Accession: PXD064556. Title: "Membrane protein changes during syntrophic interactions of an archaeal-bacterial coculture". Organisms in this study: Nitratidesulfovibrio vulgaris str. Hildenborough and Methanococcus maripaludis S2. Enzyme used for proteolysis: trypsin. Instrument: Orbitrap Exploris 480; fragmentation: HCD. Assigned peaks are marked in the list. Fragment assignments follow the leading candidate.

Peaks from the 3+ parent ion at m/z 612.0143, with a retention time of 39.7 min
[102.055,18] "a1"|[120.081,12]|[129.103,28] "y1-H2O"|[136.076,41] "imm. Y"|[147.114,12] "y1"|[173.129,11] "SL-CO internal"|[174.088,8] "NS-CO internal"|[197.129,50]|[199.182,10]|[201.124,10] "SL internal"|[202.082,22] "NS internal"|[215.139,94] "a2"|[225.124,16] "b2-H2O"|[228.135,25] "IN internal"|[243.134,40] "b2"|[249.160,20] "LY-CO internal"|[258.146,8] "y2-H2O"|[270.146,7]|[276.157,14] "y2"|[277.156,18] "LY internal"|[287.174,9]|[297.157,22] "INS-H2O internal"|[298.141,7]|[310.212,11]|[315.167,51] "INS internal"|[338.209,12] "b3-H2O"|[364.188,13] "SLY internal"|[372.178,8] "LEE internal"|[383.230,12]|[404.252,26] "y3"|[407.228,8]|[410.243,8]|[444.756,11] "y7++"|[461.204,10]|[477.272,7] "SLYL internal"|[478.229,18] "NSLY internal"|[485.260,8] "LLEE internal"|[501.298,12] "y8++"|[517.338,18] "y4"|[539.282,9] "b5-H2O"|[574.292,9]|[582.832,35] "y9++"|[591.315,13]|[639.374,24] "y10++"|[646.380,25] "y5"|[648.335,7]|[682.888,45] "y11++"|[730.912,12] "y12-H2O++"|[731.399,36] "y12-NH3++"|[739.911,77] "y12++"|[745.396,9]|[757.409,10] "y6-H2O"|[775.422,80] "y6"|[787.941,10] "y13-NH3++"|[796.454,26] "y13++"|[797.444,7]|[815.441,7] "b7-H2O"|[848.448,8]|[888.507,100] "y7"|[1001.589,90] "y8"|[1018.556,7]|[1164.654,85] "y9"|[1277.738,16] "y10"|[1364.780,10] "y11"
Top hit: ELINSLYLLEEIKEK
Chance of being right: 99%
Lower-ranked matches: nothing close
Mods: none | Chemical formula: C84H140N18O27 | Theoretical neutral mass: 1833.0135 Da | Mass error: +4.1 ppm | Share of listed intensity explained: 86% | Backbone bonds with an ion: 13 of 14 | Source protein: Arginase (MMP1585, Q6LWW9) | Location: 232-246 | Protein's organism: Methanococcus maripaludis | Stretches of unproven order: E1-L2